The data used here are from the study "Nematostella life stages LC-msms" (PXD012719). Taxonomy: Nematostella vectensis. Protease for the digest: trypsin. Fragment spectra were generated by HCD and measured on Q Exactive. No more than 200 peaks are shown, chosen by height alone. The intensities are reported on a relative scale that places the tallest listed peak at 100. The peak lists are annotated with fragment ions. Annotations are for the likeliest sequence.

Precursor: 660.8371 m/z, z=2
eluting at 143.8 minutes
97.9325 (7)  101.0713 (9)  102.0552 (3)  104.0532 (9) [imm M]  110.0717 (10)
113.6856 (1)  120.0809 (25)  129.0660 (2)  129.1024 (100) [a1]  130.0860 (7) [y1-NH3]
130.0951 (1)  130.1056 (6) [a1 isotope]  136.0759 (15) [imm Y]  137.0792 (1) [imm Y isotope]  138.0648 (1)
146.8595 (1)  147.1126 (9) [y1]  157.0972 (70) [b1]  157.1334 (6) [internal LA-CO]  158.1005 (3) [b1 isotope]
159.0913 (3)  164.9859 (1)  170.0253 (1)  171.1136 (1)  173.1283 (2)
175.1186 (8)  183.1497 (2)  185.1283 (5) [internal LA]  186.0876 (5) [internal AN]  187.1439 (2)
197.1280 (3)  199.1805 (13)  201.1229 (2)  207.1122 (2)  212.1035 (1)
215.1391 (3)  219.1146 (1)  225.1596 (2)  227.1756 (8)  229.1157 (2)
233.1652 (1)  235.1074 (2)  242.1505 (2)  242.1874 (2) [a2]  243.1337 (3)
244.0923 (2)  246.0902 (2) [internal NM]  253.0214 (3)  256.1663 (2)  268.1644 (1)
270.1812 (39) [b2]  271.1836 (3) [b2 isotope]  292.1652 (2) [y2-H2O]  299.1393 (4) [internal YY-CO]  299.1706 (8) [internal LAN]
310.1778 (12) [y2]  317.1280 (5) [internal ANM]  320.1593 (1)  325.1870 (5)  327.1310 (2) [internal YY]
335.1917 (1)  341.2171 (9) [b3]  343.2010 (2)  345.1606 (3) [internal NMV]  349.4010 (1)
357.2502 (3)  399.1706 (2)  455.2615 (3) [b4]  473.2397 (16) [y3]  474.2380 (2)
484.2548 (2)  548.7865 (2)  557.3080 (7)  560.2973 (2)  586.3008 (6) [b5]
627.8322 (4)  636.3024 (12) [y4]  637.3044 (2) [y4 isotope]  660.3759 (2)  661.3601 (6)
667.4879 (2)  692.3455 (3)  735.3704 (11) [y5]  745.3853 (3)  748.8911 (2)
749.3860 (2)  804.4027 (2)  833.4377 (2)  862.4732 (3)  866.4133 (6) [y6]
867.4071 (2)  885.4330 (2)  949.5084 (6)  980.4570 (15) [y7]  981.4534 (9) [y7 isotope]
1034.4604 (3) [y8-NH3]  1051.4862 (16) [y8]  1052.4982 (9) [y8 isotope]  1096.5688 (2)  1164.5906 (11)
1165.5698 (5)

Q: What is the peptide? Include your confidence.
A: {"(carb)-ILANMVYYYK": 0.90}

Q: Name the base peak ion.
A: The annotation at m/z 129.1024 is a1, which stands for the first residue (I), charge 1+, minus CO.

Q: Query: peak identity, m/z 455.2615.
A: At m/z 455.2615: b4, corresponding to the first 4 residues (ILAN), charge 1+.

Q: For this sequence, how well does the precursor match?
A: +0.9 ppm, based on a calculated m/z of 660.8365.

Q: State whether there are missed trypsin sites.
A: None present.